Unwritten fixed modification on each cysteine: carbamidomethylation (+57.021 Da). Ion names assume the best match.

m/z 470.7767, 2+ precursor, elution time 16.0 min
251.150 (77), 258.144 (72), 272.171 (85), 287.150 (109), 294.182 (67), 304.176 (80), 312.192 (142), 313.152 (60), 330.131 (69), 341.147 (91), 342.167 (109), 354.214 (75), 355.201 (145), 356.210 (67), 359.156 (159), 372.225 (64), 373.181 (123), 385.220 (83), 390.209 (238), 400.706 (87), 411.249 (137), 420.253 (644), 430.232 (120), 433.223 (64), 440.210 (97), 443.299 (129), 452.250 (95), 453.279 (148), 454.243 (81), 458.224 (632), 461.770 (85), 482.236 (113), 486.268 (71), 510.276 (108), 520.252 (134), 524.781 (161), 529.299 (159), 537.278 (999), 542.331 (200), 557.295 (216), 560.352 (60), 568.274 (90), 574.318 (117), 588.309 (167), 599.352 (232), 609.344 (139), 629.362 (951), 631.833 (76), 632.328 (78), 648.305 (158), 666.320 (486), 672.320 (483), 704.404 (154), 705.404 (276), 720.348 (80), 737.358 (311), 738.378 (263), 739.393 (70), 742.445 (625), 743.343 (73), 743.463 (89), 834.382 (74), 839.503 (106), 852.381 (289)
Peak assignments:
m/z 629.362: y_6
m/z 420.253: y_8(2+)
m/z 742.445: y_7
m/z 542.331: y_5
m/z 355.201: y_3-NH3
m/z 312.192: b_3
m/z 411.249: y_8-H2O(2+)
m/z 839.503: y_8
m/z 452.250: b_5-H2O
m/z 461.770: prec-H2O(2+)
m/z 354.214: y_3-H2O
m/z 258.144: int SAV
m/z 294.182: b_3-H2O
m/z 372.225: y_3
ID: TPLSAVQPK
Match confidence: high
Elemental formula: C42H73N11O13; Theoretical neutral mass: 939.5389 Da; Precursor mass error: -0.1 ppm; Bonds covered: 5 of 8; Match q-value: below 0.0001; Order taken from the database: A5-V6, Q7-K9
Likely co-fragmented peptide: KDDVVDAEFRQS (3+), giving b_3 359.156, y_3 390.209, b_4 458.224, y_4 537.278, b_5 557.295, y_5 666.320, b_6 672.320, y_6 737.358, y_7 852.381

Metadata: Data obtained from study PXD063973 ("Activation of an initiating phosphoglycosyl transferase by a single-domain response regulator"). The sample comes from Myxococcus xanthus DK 1622. Protein digestion was performed with trypsin. Fragmentation by HCD; spectra measured on Orbitrap Exploris 480.